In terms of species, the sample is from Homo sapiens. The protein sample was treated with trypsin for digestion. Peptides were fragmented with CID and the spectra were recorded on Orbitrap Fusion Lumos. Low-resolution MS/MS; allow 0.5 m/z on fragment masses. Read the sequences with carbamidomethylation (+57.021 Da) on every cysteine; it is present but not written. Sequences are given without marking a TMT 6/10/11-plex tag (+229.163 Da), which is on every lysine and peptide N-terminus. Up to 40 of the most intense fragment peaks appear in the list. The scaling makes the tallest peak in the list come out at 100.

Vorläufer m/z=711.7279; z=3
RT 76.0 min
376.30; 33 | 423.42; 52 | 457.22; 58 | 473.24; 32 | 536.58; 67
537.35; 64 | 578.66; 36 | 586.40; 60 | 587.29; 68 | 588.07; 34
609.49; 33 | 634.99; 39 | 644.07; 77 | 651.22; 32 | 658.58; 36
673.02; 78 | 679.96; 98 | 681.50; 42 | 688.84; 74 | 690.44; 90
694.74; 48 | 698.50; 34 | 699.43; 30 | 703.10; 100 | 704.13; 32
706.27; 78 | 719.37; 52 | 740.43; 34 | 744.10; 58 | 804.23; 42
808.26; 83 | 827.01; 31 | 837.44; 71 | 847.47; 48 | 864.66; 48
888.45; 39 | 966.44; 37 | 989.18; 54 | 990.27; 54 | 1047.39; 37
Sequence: KEEVQTLQAELACR [confident]
Molecular formula: C85[13C]8H159N23[15N]2O29S | Mass error: -2.2 ppm | Explained intensity: 17% | Backbone bonds with an ion: 5 of 13 | Species: Homo sapiens | Order not shown by the fragments: K1-E3, V4-L7, A9-E10, A12-R14
Peak identities:
b3²⁺	423.42
b7²⁺	644.07
y6	719.37
b10²⁺	808.26
y7	847.47
b11²⁺	864.66